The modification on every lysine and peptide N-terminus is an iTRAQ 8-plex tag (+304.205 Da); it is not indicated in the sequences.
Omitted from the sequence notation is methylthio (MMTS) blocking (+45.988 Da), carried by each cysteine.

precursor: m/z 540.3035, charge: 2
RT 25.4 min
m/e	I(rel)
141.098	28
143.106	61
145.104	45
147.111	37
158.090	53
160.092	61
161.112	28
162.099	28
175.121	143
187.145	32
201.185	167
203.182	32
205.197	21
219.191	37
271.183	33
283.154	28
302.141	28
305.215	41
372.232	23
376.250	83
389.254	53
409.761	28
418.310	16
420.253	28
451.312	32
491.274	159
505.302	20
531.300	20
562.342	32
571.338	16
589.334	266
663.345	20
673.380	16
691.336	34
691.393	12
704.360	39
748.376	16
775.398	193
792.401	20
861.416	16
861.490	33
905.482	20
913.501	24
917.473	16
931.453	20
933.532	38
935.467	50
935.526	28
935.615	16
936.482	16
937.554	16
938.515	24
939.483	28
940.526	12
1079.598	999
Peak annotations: y1 175.121 | y3 389.254 | y5 589.334 | y6 704.360 | b1 376.250 | b2 491.274 | b5 792.401 | b6 905.482 | y1-NH3 158.090 | precursor-H2O++ 531.300 | precursor 1079.598 | intact tag 305.215
Interpretation: ADAETLR (confidence 95%)
Formula: C38[13C]7H78N13[15N]O16; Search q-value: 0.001; Protein match: Annexin A5 (ANXA5, P08758); Protein's organism: Homo sapiens; Precursor neutral mass: 1078.592 Da; Residues the ladder does not order: A3-E4

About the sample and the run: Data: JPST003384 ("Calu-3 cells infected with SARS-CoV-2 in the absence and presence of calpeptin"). Organism(s): Homo sapiens. Conditions of this sample: strain: Calu-3; material: cells. The protein sample was treated with trypsin for digestion. The measurements were made on TripleTOF 5600.